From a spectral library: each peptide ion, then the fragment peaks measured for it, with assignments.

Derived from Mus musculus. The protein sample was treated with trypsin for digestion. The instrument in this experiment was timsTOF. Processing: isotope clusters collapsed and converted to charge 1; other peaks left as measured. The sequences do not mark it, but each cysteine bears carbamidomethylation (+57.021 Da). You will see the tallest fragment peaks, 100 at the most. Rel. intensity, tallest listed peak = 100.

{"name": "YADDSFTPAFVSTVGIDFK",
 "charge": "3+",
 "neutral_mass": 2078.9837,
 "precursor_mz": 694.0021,
 "mz": [143.118,147.113,152.057,157.133,159.077,159.092,159.113,166.086,169.097,171.113,173.128,175.119,183.113,185.128,185.165,186.124,187.086,187.107,187.144,189.087,197.128,199.108,199.180,200.139,201.087,201.124,207.113,212.103,215.139,219.149,226.118,227.175,228.134,229.118,235.107,237.123,240.134,242.150,244.111,246.156,249.123,258.144,270.146,286.139,294.181,301.187,316.129,316.165,318.143,332.125,343.176,345.177,350.135,359.156,373.150,385.207,387.238,409.208,415.233,417.212,444.244,460.290,465.162,472.218,474.234,522.289,561.337,573.288,579.315,674.419,678.383,701.426,737.307,779.430,780.446,782.296,783.310,787.505,800.303,813.414,816.463,817.452,821.451,835.450,848.449,856.971,866.464,877.995,891.997,913.515,915.549,950.381,965.528,968.392,1028.619,1044.607,1097.463,1112.602,1115.457,1116.474],
 "h": [15,22,21,6,7,65,6,10,34,10,13,14,5,6,8,6,8,8,7,5,7,9,8,12,9,17,35,5,6,18,14,8,8,6,24,9,8,5,12,7,8,9,11,17,58,9,11,25,6,6,11,14,7,14,5,9,5,34,7,7,7,8,8,10,7,7,32,8,72,54,43,5,7,22,8,16,5,37,15,9,15,7,6,6,5,7,100,12,6,5,69,11,30,18,8,36,8,17,10,5],
 "assignment": ["","y1","","","","","","","","","","","","","","","","","","","","","","","","","a2","","","","","","","","b2","","int(TVG-H2O)","","","","","int(TVG)","int(TPA)","int(GID)","y2","","","int(PAF)","","b3-H2O","","int(STVG)","b3","","","int(VGID)","","y3","int(PAFV)","int(FTPA)","","","b4","","","y4","","","y5","","y6","","","y7","","b7-H2O","","","b7","","","","","","y8-H2O","","y8","","","","","b9-H2O","y9","b9","","","b10-H2O","y10","b10",""]}
Probability correct: 99%

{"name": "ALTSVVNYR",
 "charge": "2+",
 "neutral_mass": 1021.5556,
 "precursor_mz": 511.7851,
 "mz": [71.069,72.082,74.061,84.045,84.081,86.097,87.056,88.040,98.097,101.071,102.055,110.072,112.051,115.087,116.071,120.081,127.087,128.107,129.065,129.102,130.065,130.086,131.081,133.043,136.062,136.075,141.066,141.102,143.118,147.113,152.057,155.081,155.118,156.077,157.134,158.092,159.077,159.092,159.112,161.092,167.093,169.097,169.133,171.076,171.112,171.149,173.092,173.128,175.119,177.102,182.081,183.113,183.149,185.092,185.129,185.165,186.125,187.108,187.144,189.087,193.097,197.128,199.072,199.107,199.145,199.181,200.139,201.124,204.134,213.087,213.160,215.139,219.149,226.118,228.134,229.117,235.143,237.125,242.149,244.129,244.164,249.123,265.118,270.144,279.134,310.174,313.193,338.183,355.196,452.226,461.242,462.241,474.223,544.259,551.294,650.361,688.361,737.393,806.443,838.440],
 "h": [2,50,12,15,20,100,4,4,2,10,10,24,6,3,3,35,4,2,2,28,3,8,2,4,4,24,1,5,25,12,4,3,1,3,29,2,2,6,2,2,2,6,3,2,3,8,8,14,8,3,2,5,2,3,15,3,1,12,5,3,5,7,1,3,4,2,4,10,3,3,2,5,3,3,4,2,1,4,2,3,1,1,6,2,18,2,2,2,2,5,1,1,2,1,14,8,2,10,2,17],
 "assignment": ["","immonium V","immonium T","","","immonium L/I","immonium N","","","","","","","","","","","","","","","","","","","immonium Y","","","","","","","","","a2","y1-NH3","","","","","","","","","","","","","y1","","","","","","b2","","","","","","","","","","","","","","","","","","","","","","","","","","","","","","","","","y2","b4-H2O","y3","","","","","y4","y5","","y6","","y7"]}
Probability correct: 99%